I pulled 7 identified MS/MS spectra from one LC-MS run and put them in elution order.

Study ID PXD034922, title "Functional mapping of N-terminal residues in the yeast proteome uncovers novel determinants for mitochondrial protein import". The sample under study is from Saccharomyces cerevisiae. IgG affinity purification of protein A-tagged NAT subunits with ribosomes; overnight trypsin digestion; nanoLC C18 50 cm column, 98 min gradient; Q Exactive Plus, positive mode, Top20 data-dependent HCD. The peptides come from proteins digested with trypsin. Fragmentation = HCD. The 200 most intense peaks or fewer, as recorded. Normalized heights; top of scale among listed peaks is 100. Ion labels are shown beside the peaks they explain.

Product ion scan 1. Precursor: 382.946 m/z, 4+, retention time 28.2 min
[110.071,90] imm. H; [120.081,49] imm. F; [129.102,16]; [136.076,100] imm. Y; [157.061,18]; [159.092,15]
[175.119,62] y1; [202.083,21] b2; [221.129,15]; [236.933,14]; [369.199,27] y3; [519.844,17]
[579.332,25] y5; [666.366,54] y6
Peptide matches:
#1 SNYTFLHSPLGHR (highly likely, 90%)
Elemental formula: C69H101N21O19
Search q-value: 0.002

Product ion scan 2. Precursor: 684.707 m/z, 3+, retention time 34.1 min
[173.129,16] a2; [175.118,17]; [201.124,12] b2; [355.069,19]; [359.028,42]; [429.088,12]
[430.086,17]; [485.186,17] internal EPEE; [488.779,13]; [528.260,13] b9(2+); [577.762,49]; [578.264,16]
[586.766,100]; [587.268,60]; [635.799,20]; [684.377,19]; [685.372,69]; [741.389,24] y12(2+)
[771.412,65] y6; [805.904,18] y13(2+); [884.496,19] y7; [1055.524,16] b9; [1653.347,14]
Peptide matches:
#1 ISLKEPEEEIINQERPK (highly likely, 90%)
Elemental formula: C89H150N24O31
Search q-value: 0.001

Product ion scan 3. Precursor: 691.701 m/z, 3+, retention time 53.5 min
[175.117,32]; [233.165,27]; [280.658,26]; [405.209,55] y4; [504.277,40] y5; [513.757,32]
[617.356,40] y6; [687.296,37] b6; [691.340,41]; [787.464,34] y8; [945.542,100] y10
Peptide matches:
#1 HTVMMSLGTGIGTGLLVGNSK (highly likely, 90%)
Elemental formula: C88H153N25O28S2
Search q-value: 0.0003

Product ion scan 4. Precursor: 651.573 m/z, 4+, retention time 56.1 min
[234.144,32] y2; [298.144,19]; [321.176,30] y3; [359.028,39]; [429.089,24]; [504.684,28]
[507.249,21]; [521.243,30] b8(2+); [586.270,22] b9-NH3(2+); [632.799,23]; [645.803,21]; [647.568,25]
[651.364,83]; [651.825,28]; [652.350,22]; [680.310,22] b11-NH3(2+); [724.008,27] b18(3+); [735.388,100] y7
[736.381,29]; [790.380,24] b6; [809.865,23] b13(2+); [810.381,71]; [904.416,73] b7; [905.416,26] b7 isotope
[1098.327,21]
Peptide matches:
#1 DRFELENHFTSIEHLTEALSSK (highly likely, 90%)
Elemental formula: C114H175N31O39
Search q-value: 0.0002

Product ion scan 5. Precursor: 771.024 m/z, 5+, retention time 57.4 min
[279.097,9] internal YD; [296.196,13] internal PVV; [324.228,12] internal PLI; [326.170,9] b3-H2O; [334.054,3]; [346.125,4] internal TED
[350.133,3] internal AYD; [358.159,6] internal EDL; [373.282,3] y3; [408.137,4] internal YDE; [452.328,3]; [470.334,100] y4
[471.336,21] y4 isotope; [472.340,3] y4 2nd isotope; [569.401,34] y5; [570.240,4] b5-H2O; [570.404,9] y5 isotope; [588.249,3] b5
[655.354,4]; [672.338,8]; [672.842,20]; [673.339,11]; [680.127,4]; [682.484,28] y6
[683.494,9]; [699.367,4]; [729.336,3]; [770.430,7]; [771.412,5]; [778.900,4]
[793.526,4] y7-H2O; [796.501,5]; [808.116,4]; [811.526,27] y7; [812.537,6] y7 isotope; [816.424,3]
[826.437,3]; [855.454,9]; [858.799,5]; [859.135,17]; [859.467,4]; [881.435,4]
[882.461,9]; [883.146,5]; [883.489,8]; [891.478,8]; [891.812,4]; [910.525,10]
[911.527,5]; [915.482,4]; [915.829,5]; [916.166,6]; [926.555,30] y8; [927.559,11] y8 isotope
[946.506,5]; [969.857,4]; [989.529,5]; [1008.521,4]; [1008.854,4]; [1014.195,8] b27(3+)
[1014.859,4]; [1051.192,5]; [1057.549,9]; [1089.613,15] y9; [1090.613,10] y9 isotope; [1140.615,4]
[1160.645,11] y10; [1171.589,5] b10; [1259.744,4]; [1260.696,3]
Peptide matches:
#1 ELTEDLKLNDEEIKKPTDGKPVVVAYDELVPLIK (highly likely, 90%)
Elemental formula: C174H288N40O57
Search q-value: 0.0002

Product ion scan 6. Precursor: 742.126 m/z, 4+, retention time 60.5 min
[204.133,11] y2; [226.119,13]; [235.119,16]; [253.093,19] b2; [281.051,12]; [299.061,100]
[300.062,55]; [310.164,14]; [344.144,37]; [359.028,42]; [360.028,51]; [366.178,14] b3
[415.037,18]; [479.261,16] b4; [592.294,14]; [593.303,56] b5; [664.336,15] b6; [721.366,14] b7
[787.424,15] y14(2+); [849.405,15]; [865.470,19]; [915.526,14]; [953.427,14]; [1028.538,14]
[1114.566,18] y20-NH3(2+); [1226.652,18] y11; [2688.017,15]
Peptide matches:
#1 HDIINAGNQSEVNPHLIFDNFTTALGK (highly likely, 90%)
Elemental formula: C131H201N37O42
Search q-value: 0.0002

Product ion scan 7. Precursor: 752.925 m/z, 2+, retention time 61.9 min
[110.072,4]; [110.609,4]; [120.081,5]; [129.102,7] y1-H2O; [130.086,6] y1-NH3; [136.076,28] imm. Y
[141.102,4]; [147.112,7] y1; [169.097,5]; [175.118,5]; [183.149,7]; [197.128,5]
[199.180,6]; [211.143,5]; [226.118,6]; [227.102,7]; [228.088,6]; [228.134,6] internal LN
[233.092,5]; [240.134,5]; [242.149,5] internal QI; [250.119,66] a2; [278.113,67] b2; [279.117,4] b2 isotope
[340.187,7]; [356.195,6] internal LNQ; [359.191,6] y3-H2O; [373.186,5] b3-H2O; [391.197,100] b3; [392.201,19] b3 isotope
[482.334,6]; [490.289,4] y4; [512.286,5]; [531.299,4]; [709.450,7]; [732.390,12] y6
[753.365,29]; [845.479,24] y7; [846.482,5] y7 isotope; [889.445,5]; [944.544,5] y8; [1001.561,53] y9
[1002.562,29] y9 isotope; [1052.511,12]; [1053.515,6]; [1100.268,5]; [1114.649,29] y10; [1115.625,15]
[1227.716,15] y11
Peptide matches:
#1 NYLIGVLNQIETK (almost certain, 99%)
Elemental formula: C68H113N17O21
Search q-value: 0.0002